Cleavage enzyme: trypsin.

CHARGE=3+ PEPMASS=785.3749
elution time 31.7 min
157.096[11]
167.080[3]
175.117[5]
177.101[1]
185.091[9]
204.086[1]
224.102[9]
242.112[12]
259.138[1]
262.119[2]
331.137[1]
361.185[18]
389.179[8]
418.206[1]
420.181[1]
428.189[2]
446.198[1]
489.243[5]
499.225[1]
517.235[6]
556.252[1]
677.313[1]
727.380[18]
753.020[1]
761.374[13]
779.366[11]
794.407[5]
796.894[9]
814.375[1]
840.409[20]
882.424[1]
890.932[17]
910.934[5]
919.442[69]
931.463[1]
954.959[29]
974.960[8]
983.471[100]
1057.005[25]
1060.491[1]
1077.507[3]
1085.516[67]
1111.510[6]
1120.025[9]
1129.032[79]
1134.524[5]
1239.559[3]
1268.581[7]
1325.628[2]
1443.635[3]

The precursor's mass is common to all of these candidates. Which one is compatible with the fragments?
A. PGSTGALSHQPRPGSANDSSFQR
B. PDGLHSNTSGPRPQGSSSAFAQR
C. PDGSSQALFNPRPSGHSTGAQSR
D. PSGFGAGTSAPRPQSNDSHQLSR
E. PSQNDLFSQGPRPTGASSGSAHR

Pick D, PSGFGAGTSAPRPQSNDSHQLSR. How many b and y ions does each candidate match? 4 for A, 2 for B, 2 for C, 19 for D and 4 for E.

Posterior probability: 0.99
Matched peaks: 157.10 [a2] | 167.08 [b2-H2O] | 175.12 [y1] | 185.09 [b2] | 224.10 [b3-H2O] | 242.11 [b3] | 262.12 [internal GFG] | 361.19 [a4] | 389.18 [b4] | 418.21 [a5] | 428.19 [b5-H2O] | 446.20 [b5] | 489.24 [a6] | 499.23 [b6-H2O] | 517.24 [b6] | 556.25 [b7-H2O] | 727.38 [y6] | 753.02 [y22³⁺] | 761.37 [y13²⁺] | 779.37 [p-H2O³⁺] | 796.89 [y14²⁺] | 814.38 [b17²⁺] | 840.41 [y15²⁺] | 882.42 [y16-NH3²⁺] | 890.93 [y16²⁺] | 910.93 [y17-NH3²⁺] | 919.44 [y17²⁺] | 954.96 [y18²⁺] | 974.96 [y19-NH3²⁺] | 983.47 [y19²⁺] | 1057.01 [y20²⁺] | 1085.52 [y21²⁺] | 1120.03 [y22-H2O²⁺] | 1129.03 [y22²⁺] | 1268.58 [y11]